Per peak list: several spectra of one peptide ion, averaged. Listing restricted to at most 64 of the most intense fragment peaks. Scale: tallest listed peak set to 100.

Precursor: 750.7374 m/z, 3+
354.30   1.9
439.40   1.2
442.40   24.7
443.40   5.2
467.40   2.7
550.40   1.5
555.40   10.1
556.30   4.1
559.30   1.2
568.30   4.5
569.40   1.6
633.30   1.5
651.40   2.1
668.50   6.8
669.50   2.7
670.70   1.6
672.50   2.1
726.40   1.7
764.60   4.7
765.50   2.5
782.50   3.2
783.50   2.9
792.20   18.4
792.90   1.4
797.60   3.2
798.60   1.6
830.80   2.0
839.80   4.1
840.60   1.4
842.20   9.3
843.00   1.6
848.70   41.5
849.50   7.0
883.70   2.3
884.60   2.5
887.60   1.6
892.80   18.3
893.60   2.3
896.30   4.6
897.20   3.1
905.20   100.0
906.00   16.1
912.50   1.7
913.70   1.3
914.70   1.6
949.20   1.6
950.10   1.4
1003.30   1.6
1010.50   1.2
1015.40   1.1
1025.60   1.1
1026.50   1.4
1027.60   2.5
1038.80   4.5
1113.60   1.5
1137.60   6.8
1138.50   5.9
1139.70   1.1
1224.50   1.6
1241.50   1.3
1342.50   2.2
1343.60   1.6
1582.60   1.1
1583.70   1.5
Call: Q[-17.0265]ELLTTLQNLSNDELLPVAR, confident, 99%
Calculated monoisotopic mass: 2249.1903 Da
Bond coverage: 9 of 19
Organism: Escherichia coli
Stretches of unproven order: Q1-L4, T6-L7, Q8-L10, S11-D13, P17-A19
Peak labels:
354.30   1.9 [n/a]
439.40   1.2 [n/a]
442.40   24.7 [y4]
443.40   5.2 [y4 iso1]
467.40   2.7 [b4]
550.40   1.5 [n/a]
555.40   10.1 [y5]
556.30   4.1 [y5 iso1]
559.30   1.2 [n/a]
568.30   4.5 [b5]
569.40   1.6 [b5 iso1]
633.30   1.5 [n/a]
651.40   2.1 [n/a]
668.50   6.8 [y6]
669.50   2.7 [n/a]
670.70   1.6 [n/a]
672.50   2.1 [n/a]
726.40   1.7 [n/a]
764.60   4.7 [b7-H2O]
765.50   2.5 [n/a]
782.50   3.2 [b7]
783.50   2.9 [n/a]
792.20   18.4 [b14²⁺]
792.90   1.4 [n/a]
797.60   3.2 [y7]
798.60   1.6 [y7 iso1]
830.80   2.0 [n/a]
839.80   4.1 [n/a]
840.60   1.4 [n/a]
842.20   9.3 [y15²⁺]
843.00   1.6 [n/a]
848.70   41.5 [b15²⁺]
849.50   7.0 [n/a]
883.70   2.3 [y16-H2O²⁺]
884.60   2.5 [n/a]
887.60   1.6 [n/a]
892.80   18.3 [y16²⁺]
893.60   2.3 [n/a]
896.30   4.6 [n/a]
897.20   3.1 [n/a]
905.20   100.0 [b16²⁺]
906.00   16.1 [n/a]
912.50   1.7 [n/a]
913.70   1.3 [n/a]
914.70   1.6 [n/a]
949.20   1.6 [n/a]
950.10   1.4 [n/a]
1003.30   1.6 [n/a]
1010.50   1.2 [n/a]
1015.40   1.1 [n/a]
1025.60   1.1 [n/a]
1026.50   1.4 [n/a]
1027.60   2.5 [n/a]
1038.80   4.5 [b19²⁺]
1113.60   1.5 [n/a]
1137.60   6.8 [b10]
1138.50   5.9 [b10 iso1]
1139.70   1.1 [n/a]
1224.50   1.6 [n/a]
1241.50   1.3 [n/a]
1342.50   2.2 [n/a]
1343.60   1.6 [n/a]
1582.60   1.1 [n/a]
1583.70   1.5 [n/a]

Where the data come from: organism=Escherichia coli. Fragmentation was done with CID. Low-resolution MS/MS; allow 0.5 m/z on fragment masses.